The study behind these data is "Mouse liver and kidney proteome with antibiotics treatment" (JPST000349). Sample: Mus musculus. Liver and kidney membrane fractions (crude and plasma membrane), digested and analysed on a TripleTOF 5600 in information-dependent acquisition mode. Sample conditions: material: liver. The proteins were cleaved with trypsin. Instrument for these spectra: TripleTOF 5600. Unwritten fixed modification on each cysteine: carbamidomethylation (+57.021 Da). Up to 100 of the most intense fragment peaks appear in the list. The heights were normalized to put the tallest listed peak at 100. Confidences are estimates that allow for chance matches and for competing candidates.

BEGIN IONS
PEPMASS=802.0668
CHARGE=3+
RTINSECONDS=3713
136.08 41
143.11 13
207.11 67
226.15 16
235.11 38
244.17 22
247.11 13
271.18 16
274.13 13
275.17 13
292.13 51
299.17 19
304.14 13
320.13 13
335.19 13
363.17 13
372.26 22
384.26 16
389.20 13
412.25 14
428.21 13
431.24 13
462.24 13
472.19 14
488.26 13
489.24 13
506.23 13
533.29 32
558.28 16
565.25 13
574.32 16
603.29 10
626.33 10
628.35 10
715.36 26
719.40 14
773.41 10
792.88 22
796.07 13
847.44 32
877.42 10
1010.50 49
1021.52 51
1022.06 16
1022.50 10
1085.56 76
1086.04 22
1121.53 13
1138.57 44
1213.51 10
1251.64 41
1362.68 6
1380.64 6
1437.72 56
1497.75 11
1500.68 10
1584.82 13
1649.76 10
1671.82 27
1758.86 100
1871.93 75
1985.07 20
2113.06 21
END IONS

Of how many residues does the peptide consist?
Length: 22 residues.

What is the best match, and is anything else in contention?
AYGAGLLSSFGELQYCLSDKPK, probability 99%

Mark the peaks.
1758.86: y15 | 1085.56: y20++ | 1871.93: y16 | 207.11: a2 | 1437.72: y12 | 292.13: b3 | 1021.52: y18++ | 1010.50: y8 | 1138.57: y9 | 136.08: imm. Y | 1251.64: y10 | 235.11: b2 | 847.44: y7 | 1671.82: y14 | 715.36: b8-H2O | 244.17: y2 | 372.26: y3 | 792.88: y13++ | 2113.06: y19 | 299.17: int(GAGL) | 574.32: y5 | 363.17: b4 | 1121.53: y9-NH3 | 796.07: prec-H2O+++ | 626.33: y10++ | 628.35: b7-H2O | 1362.68: y11-H2O

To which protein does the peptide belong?
Phenylalanine-4-hydroxylase (Pah, P16331), residues 342 to 363.

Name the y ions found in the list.
y2, y3, y5, y7, y8, y9, y10, y12, y13, y14, y15, y16, y18, y19 and y20.